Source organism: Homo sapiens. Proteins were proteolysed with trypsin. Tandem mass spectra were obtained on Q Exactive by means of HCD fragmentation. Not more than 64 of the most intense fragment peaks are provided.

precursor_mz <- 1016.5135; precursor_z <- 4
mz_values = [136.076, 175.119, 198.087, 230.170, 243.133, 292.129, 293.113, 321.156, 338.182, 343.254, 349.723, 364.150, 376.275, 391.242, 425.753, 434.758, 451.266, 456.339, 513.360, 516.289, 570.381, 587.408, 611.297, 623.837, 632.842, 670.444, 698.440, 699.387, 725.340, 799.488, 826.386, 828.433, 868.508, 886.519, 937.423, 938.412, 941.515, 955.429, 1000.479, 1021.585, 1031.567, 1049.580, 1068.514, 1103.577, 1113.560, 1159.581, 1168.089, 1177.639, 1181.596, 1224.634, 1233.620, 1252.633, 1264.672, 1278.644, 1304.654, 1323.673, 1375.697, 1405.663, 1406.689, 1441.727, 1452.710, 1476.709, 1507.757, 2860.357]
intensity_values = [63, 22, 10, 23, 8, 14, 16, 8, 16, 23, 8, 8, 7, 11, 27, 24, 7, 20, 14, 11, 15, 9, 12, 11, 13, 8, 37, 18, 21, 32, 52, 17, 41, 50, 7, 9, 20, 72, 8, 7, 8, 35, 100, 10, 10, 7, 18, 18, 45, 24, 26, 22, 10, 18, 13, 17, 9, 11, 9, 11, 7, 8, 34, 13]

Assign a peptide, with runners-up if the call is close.
(tmt)-LLGGQTSYQSAGDPK(tmt)EDELYEAAIIETNC(cam)IYR
Confidence: 0.99
Lower-ranked matches: n/a

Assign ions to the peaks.
m/z 1068.514: y8
m/z 955.429: y7
m/z 136.076: imm Y
m/z 826.386: y6
m/z 886.519: b7
m/z 1181.596: y9
m/z 868.508: b7-H2O
m/z 698.440: b5
m/z 1049.580: b8
m/z 1507.757: b13
m/z 799.488: b6
m/z 1224.634: b19++
m/z 230.170: tag ion
m/z 343.254: b1
m/z 175.119: y1
m/z 1252.633: y10
m/z 725.340: y5
m/z 941.515: int(PK(tmt)EDEL)
m/z 456.339: b2
m/z 699.387: int(DPK(tmt)E)
m/z 1278.644: y19++
m/z 1177.639: b9
m/z 1168.089: b18++
m/z 828.433: int(PK(tmt)EDE)
m/z 1323.673: y11
m/z 338.182: y2
m/z 293.113: int(YE)
m/z 570.381: b4
m/z 513.360: b3
m/z 292.129: int(YQ)
m/z 611.297: y4
m/z 1441.727: b23++
m/z 1264.672: b10
m/z 1103.577: b17++
m/z 1375.697: b12-NH3
m/z 243.133: int(EL)
m/z 321.156: y2-NH3
m/z 364.150: int(YEA)
m/z 670.444: a5
m/z 1031.567: b8-H2O
m/z 1159.581: b18-NH3++
m/z 1452.710: y12
m/z 1021.585: a8
m/z 451.266: y3
m/z 937.423: y7-H2O

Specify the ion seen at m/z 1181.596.
m/z 1181.596 = y9; the last 9 residues (IIETNCIYR), charge 1+.